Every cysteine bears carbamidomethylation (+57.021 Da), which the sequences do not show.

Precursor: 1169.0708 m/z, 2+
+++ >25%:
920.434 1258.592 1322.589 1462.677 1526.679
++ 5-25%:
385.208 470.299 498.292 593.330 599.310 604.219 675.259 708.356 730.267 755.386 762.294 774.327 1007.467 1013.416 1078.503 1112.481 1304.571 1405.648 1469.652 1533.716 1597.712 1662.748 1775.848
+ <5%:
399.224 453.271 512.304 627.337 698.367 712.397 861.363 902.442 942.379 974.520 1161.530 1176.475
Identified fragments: y5 593.330, y6 708.356, y8 920.434, y9 1007.467, y10 1078.503, y12 1322.589, y13 1469.652, y14 1526.679, y15 1597.712, b4 385.208, b5 498.292, y12-CH4SO 1258.592, y12-H2O 1304.571, y14-CH4SO 1462.677, y15-CH4SO 1533.716, y17-CH4SO 1775.848, a5 470.299, int(PDDFE) 604.219, int(PDDFEA) 675.259
What it could be:
#1 LGVDIIEAGFPM(ox)ASPDDFEAVK (prob. 99%)
Chemical formula: C105H161N23O35S; Calculated monoisotopic mass: 2336.1246 Da; Neutral mass: 2336.127 Da

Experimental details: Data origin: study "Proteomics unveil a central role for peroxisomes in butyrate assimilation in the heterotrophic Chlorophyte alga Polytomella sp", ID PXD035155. Species of origin: Polytomella sp. SAG 198.80. Peptides were produced with trypsin as the protease. Run on Q Exactive HF.